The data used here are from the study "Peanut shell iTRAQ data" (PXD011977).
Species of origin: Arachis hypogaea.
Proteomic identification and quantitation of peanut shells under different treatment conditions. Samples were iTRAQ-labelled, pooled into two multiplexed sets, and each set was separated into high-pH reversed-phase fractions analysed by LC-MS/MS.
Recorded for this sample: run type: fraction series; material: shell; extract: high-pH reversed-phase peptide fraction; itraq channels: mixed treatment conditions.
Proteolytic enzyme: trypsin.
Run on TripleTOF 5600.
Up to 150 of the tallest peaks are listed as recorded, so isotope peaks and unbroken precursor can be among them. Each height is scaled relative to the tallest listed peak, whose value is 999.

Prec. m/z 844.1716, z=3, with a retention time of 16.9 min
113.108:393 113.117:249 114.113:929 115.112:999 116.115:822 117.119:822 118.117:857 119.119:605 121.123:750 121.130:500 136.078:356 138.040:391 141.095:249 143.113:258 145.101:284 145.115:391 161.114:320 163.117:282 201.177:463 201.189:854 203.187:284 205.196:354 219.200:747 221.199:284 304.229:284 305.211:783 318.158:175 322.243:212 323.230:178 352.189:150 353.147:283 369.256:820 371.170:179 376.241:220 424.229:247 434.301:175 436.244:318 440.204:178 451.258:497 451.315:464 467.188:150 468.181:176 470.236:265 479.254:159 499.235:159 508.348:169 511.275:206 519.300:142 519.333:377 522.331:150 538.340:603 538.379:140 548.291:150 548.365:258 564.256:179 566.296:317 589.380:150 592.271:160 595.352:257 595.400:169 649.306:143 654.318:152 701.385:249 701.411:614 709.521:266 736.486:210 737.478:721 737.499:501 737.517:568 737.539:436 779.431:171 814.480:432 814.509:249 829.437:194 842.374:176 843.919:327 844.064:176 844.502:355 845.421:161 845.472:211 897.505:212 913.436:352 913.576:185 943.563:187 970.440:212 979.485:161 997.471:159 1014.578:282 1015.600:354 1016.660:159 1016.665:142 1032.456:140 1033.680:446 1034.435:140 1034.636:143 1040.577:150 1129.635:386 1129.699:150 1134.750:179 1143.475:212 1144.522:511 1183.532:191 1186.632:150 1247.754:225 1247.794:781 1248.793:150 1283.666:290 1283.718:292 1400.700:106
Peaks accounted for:
451.32 y1 +K[iTRAQ8plex]
538.34 y2 +S
701.41 y3 +Y
814.51 y4 +L
913.58 y5 +V
1129.64 y7 +N[Deamidated]T
1283.72 y9 +PG
897.51 y14++
737.52 b1 +[iTRAQ8plex]-K[iTRAQ8plex]
369.26 b1++
1247.79 b6
1016.67 b4-H2O
709.52 a1
136.08 Imm-Y
305.21 cleaved tag
113.11 tag reporter
113.12 tag reporter
114.11 tag reporter
115.11 tag reporter
116.12 tag reporter
117.12 tag reporter
118.12 tag reporter
119.12 tag reporter
1248.79 b6 isotope
Best candidate: [iTRAQ8plex]-K[iTRAQ8plex]PLSVNPGN[Deamidated]TVLYSK[iTRAQ8plex] 0.70 / [iTRAQ8plex]-K[iTRAQ8plex]PLSVNPGNTVLYSK[iTRAQ8plex] as its M+1 isotope 0.05
A deamidated peptide is hard to tell from a heavier isotope of the unmodified one.
Observed mass: 2529.493 Da